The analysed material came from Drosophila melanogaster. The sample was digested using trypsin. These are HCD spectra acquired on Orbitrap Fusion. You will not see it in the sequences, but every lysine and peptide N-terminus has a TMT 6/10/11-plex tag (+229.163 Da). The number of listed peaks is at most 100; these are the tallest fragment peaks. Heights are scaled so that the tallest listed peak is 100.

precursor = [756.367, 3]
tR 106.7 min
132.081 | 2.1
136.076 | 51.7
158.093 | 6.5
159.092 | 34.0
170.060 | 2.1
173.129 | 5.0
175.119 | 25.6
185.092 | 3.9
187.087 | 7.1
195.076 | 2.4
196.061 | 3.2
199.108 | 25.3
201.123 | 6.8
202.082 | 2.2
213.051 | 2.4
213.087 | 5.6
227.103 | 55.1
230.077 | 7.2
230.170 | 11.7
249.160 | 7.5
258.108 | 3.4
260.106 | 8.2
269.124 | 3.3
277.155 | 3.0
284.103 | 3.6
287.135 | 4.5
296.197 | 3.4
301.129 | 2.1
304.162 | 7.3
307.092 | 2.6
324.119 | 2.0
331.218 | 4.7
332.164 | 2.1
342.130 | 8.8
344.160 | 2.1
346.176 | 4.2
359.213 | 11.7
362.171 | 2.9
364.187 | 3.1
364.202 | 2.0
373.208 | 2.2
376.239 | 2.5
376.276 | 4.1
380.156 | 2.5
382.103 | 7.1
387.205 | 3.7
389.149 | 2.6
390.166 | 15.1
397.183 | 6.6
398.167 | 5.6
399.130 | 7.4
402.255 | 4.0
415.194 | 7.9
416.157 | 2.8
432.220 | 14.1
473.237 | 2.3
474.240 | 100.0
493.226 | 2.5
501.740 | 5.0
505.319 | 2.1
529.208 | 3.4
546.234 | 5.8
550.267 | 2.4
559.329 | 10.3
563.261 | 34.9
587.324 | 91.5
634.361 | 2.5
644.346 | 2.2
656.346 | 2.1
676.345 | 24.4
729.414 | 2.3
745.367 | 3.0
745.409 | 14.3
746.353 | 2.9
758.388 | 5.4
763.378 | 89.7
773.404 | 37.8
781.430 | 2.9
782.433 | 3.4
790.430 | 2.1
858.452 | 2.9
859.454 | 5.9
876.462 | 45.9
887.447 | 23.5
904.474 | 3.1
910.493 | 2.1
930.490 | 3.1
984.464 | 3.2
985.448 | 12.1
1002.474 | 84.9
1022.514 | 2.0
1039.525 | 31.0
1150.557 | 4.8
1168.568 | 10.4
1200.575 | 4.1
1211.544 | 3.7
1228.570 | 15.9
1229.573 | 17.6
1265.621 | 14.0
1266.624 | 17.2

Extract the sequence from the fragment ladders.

Precursor record: m/z 756.367 | charge 3+ | neutral mass 2266.079 Da.

y fragments, read from the C-terminus, starting with one water and one proton (19.018):
y1 175.119: +156.101 = R
y2 304.162: +129.043 = E
y3 432.220: +128.058 = Q
y4 563.261: +131.041 = M
y5 676.345: +113.084 = L/I
y6 763.378: +87.033 = S
y7 876.462: +113.084 = L/I
y8 1039.525: +163.063 = Y
y9 1168.568: +129.043 = E
y10 1265.621: +97.053 = P
From the last y ion to the intact peptide (MH+): 1001.47 = residues not identified by this step

b ions in order from the N-terminus, measured from a proton (1.007):
b1 359.213: +358.206 = E with the terminal +229.16
b2 474.240: +115.027 = D
b3 587.324: +113.084 = L/I
b4 773.404: +186.080 = W
b5 887.447: +114.043 = N
b6 1002.474: +115.027 = D
b8 1228.570: +226.096 = possibly E + P (order not shown)

The peptide that matches is EDLWNDPEYLSLMQER, with a calculated mass of 2266.078 Da. Note that the steps do not separate L from I.

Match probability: 0.99
Fragment assignments: {"136.076": "imm Y", "158.093": "y1-17", "159.092": "imm W", "173.129": "int(LS-28)", "175.119": "y1", "185.092": "int(DP-28)", "199.108": "int(PE-28)", "201.123": "int(LS)", "202.082": "int(ND-28)", "213.087": "int(DP)", "227.103": "int(PE)", "230.077": "int(ND)", "230.170": "intact tag", "249.160": "int(YL-28)", "258.108": "int(QE)", "260.106": "int(MQ)", "277.155": "int(YL)", "287.135": "y2-17", "301.129": "int(WN)", "304.162": "y2", "324.119": "int(DPE-18)", "331.218": "a1", "332.164": "int(SLM)", "342.130": "int(DPE)", "346.176": "int(YLS-18)", "359.213": "b1", "364.187": "int(YLS)", "389.149": "int(MQE)", "390.166": "int(PEY)", "415.194": "y3-17", "416.157": "int(WND)", "432.220": "y3", "474.240": "b2", "493.226": "int(EYLS)", "546.234": "y4-17", "559.329": "a3", "563.261": "y4", "587.324": "b3", "676.345": "y5", "745.367": "y6-18", "745.409": "a4", "746.353": "y6-17", "763.378": "y6", "773.404": "b4", "858.452": "y7-18", "859.454": "a5", "876.462": "y7", "887.447": "b5", "984.464": "b6-18", "985.448": "b6-17", "1002.474": "b6", "1039.525": "y8", "1150.557": "y9-18", "1168.568": "y9", "1200.575": "a8", "1211.544": "b8-17", "1228.570": "b8", "1229.573": "b8 13C", "1265.621": "y10", "1266.624": "y10 13C"}